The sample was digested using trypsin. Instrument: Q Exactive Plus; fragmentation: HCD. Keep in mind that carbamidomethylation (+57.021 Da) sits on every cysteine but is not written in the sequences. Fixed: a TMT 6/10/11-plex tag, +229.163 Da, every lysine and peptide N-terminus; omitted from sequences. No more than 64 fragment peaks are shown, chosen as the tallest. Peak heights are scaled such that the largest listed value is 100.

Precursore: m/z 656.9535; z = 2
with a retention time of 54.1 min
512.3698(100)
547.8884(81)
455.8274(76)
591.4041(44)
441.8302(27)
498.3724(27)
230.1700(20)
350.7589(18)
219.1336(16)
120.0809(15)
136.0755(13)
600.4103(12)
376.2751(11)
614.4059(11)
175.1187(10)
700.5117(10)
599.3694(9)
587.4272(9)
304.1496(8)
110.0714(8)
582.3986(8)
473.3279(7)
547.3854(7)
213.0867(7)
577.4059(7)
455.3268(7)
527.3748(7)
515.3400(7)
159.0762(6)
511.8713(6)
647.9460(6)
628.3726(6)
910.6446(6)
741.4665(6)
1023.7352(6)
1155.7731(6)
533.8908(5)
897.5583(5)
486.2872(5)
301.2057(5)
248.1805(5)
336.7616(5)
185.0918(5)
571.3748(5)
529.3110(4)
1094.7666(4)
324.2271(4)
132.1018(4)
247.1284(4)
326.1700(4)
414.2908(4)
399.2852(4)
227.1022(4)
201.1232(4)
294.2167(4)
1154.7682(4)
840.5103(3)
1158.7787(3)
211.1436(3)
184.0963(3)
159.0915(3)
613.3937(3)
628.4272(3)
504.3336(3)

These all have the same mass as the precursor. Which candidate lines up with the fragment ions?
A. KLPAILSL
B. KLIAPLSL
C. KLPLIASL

Option C. Compare the matched b and y ions: 8 for A, 8 for B and 12 for C.

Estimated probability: 99%
Assigned peaks:
| m/z | ion |
|---|---|
| 132.1018 | y1 |
| 219.1336 | y2 |
| 613.3937 | y6 |
| 587.4272 | b1 |
| 700.5117 | b2 |
| 910.6446 | b4 |
| 455.8274 | b4^2 |
| 1023.7352 | b5 |
| 512.3698 | b5^2 |
| 1094.7666 | b6 |
| 547.8884 | b6^2 |
| 591.4041 | b7^2 |
| 201.1232 | y2-18 |
| 582.3986 | b7-18^2 |
| 647.9460 | parent-18^2 |
| 159.0762 | internal AS |
| 211.1436 | internal LP |
| 324.2271 | internal LPL |
| 230.1700 | cleaved tag |